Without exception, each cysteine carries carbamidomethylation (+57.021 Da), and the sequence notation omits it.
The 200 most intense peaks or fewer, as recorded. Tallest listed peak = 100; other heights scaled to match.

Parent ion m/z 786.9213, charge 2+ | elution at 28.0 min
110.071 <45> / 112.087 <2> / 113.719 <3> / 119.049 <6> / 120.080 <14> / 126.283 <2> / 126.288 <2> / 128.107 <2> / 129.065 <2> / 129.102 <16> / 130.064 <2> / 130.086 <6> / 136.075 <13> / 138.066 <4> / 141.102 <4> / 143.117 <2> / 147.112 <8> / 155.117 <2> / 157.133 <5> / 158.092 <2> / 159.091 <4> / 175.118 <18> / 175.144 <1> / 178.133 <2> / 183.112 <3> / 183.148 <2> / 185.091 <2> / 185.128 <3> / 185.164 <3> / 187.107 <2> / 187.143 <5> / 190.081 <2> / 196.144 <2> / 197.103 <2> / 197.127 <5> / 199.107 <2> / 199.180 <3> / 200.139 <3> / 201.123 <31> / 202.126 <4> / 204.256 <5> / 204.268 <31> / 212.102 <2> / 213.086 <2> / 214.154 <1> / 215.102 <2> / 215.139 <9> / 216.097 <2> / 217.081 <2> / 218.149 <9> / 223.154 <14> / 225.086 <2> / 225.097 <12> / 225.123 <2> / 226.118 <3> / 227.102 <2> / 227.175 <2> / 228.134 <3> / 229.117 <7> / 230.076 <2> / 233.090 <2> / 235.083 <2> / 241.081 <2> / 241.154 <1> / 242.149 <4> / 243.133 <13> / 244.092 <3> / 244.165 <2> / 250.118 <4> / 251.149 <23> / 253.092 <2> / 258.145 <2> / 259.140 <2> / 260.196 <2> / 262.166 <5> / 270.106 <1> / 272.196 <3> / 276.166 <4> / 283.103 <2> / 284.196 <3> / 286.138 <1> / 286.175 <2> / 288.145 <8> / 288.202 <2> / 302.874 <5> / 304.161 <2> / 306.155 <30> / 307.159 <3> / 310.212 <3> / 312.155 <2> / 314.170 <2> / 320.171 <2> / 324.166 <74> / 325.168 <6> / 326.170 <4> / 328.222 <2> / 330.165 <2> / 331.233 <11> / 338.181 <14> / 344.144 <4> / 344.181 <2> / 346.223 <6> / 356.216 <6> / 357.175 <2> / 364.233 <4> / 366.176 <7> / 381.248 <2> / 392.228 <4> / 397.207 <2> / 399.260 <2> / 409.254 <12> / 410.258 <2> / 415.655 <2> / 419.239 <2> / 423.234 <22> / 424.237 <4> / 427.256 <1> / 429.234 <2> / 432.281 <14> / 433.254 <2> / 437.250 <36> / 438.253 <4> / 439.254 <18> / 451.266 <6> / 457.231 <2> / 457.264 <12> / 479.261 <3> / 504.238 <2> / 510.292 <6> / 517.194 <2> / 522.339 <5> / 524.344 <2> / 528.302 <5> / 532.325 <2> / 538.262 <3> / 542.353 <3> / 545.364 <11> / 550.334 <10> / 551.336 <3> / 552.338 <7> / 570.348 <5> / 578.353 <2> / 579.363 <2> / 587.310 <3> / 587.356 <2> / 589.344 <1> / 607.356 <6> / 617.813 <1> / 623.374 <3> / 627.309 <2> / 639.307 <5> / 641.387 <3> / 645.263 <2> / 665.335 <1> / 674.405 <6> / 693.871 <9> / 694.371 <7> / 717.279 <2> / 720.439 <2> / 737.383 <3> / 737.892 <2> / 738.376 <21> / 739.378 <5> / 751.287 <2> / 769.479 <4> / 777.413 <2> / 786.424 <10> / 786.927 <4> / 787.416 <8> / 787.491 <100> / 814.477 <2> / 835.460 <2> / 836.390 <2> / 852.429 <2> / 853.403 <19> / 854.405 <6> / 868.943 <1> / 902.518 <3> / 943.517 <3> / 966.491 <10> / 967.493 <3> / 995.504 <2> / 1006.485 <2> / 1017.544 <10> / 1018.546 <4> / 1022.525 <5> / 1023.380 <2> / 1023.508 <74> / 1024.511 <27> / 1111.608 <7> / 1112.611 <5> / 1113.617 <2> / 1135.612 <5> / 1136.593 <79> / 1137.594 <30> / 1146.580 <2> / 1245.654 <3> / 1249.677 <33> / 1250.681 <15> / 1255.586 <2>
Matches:
- VSHLLGIN[+0.9840]VTDFTR - confident
Modifications: deamidation on N8 | Chemical formula: C70H113N19O22 | Calculated mass: 1571.8308 Da | Error: -1.7 ppm | Matched intensity: 56% | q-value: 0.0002 | Protein's organism: Mus musculus | Order not shown by the fragments: none
Interpreted peaks: y(10) = 1136.593; b(3) = 324.166; y(9) = 1023.508; imm. H = 110.071; b(4) = 437.250; y(11) = 1249.677; internal VT = 201.123; y(10) iso1 = 1137.594; b(3)-H2O = 306.155; y(9) iso1 = 1024.511; internal HL = 251.149; y(3) = 423.234; y(6) = 738.376; y(7) = 853.403; y(1) = 175.118; y(11) iso1 = 1250.681; internal SHL = 338.181; imm. F = 120.080; internal HL-CO = 223.154; a(4) = 409.254; internal SH = 225.097; b(5) = 550.334; y(8) = 966.491; y(12)++ = 693.871; y(12)++ iso1 = 694.371; internal IN[+0.9840] = 229.117; b(6) = 607.356; y(7) iso1 = 854.405; internal SHLL = 451.266; b(3) iso1 = 325.168; y(5) = 639.307; a(5) = 522.339; y(6) iso1 = 739.378; b(4) iso1 = 438.253; internal VT iso1 = 202.126; y(2) = 276.166; y(3) iso1 = 424.237; internal HLL = 364.233; y(8) iso1 = 967.493; internal LLG = 284.196; b(3)-H2O iso1 = 307.159; y(4) = 538.262; internal LL-CO = 199.180; y(13)++ = 737.383; b(5) iso1 = 551.336; internal VT-H2O = 183.112; b(8) = 835.460; y(2)-NH3 = 259.140; b(4)-H2O = 419.239; y(1)-NH3 = 158.092; internal LL = 227.175; internal SHL-H2O = 320.171; y(9)-NH3 = 1006.485; a(4) iso1 = 410.258; b(7) = 720.439; internal SH-CO = 197.103; internal IN[+0.9840]VT = 429.234; internal TD = 217.081; b(5)-H2O = 532.325; imm. R-NH3 = 112.087; a(6) = 579.363; internal N[+0.9840]V = 215.102; b(2) = 187.107; b(6)-H2O = 589.344; internal GIN[+0.9840] = 286.138

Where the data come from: Material from Mus musculus was analysed. Proteins were subjected to digestion with trypsin. Setup: Q Exactive, HCD.